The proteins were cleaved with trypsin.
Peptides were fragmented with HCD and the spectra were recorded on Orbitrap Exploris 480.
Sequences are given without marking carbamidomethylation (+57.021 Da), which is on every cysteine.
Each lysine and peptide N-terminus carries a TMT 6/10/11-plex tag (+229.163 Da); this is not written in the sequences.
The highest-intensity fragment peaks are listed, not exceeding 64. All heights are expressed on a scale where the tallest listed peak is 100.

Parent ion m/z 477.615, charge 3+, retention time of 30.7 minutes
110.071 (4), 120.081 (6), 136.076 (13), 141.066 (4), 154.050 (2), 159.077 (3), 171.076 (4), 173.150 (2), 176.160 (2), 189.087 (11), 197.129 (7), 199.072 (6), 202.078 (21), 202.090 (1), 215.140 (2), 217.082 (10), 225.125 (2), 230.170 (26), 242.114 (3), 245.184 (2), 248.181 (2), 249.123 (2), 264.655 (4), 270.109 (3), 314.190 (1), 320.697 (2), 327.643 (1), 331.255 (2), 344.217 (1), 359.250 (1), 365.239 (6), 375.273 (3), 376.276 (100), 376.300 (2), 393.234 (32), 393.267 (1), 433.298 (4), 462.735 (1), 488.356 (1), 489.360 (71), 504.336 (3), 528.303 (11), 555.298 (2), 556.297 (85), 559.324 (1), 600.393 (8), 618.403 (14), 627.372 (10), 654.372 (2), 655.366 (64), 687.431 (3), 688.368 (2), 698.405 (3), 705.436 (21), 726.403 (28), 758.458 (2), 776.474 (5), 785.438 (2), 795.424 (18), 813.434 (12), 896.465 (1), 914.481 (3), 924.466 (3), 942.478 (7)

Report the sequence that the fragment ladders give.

The precursor is at m/z 477.615, its charge is 3+, and its neutral mass is 1429.823 Da.

y series read C-terminus first; origin at water plus a proton (19.018):
y1 376.276: +357.258 = K(+229.16)
y2 489.360: +113.084 = L/I
y3 618.403: +129.043 = E
y4 705.436: +87.033 = S
y5 776.474: +71.038 = A
The last y ion falls 654.36 short of MH+, which corresponds to residues left unassigned

Reading the b ions from the N-terminus, with a proton (1.007) as the start:
b1 393.234: +392.227 = Y with the terminal +229.16
b2 556.297: +163.063 = Y
b3 655.366: +99.069 = V
b4 726.403: +71.037 = A
b5 813.434: +87.031 = S
b6 942.478: +129.044 = E
Beyond the last b ion, up to the whole peptide (MH+, less water): 470.34 = possibly K(+229.16) + L/I (order not shown)

This spectrum was matched to YYVASELK, which has a computed mass of 1429.822 Da. These steps cannot tell L from I.

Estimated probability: 0.99
Peak labels:
* 376.276 = y1
* 556.297 = b2
* 489.360 = y2
* 655.366 = b3
* 393.234 = b1
* 726.403 = b4
* 230.170 = whole tag
* 705.436 = y4
* 795.424 = b5-H2O
* 618.403 = y3
* 136.076 = imm. Y
* 813.434 = b5
* 528.303 = a2
* 189.087 = internal-SE-CO
* 627.372 = a3
* 217.082 = internal-SE
* 600.393 = y3-H2O
* 942.478 = b6
* 365.239 = a1
* 199.072 = internal-SE-H2O
* 776.474 = y5
* 141.066 = internal-AS-H2O
* 159.077 = internal-AS
* 924.466 = b6-H2O
* 698.405 = a4
* 914.481 = a6
* 687.431 = y4-H2O
* 758.458 = y5-H2O
* 785.438 = a5
* 245.184 = y2++
* 359.250 = y1-NH3
* 344.217 = y4-H2O++